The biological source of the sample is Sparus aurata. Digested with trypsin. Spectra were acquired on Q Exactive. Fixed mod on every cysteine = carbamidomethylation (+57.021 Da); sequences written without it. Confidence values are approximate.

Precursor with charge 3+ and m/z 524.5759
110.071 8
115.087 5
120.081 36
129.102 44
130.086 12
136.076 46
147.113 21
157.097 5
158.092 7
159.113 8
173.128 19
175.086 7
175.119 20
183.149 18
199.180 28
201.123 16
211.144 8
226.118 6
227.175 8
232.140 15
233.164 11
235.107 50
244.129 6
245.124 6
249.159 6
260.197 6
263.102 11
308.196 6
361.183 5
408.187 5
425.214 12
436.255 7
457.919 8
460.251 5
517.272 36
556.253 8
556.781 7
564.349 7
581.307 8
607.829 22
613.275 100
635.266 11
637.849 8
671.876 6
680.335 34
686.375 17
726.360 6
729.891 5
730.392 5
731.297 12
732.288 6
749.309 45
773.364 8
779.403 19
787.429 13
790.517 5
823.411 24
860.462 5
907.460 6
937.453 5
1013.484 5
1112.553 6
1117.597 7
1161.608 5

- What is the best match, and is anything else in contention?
  DFEDKNPLGMYSR, almost certain, 99%

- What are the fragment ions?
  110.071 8 unknown
115.087 5 unknown
120.081 36 immonium F
129.102 44 unknown
130.086 12 unknown
136.076 46 immonium Y
147.113 21 unknown
157.097 5 unknown
158.092 7 y1-NH3
159.113 8 unknown
173.128 19 unknown
175.086 7 unknown
175.119 20 y1
183.149 18 internal PL-CO
199.180 28 unknown
201.123 16 unknown
211.144 8 internal PL
226.118 6 unknown
227.175 8 unknown
232.140 15 unknown
233.164 11 unknown
235.107 50 a2
244.129 6 internal DK
245.124 6 y2-NH3
249.159 6 unknown
260.197 6 unknown
263.102 11 b2
308.196 6 unknown
361.183 5 unknown
408.187 5 y3-NH3
425.214 12 y3
436.255 7 unknown
457.919 8 unknown
460.251 5 unknown
517.272 36 unknown
556.253 8 y4
556.781 7 unknown
564.349 7 unknown
581.307 8 unknown
607.829 22 unknown
613.275 100 y5
635.266 11 b5
637.849 8 unknown
671.876 6 unknown
680.335 34 unknown
686.375 17 unknown
726.360 6 y6
729.891 5 unknown
730.392 5 unknown
731.297 12 b6-H2O
732.288 6 b6-NH3
749.309 45 b6
773.364 8 unknown
779.403 19 unknown
787.429 13 unknown
790.517 5 unknown
823.411 24 y7
860.462 5 unknown
907.460 6 unknown
937.453 5 y8
1013.484 5 unknown
1112.553 6 unknown
1117.597 7 unknown
1161.608 5 unknown
Probably co-isolated: LIKPPIQVYGVEGR (3+, m/z 523.64): 227.175 (b2) | 232.140 (y2) | 361.183 (y3) | 460.251 (y4) | 517.272 (y5) | 680.335 (y6) | 779.403 (y7) | 790.517 (b7) | 907.460 (y8) | 1117.597 (y10)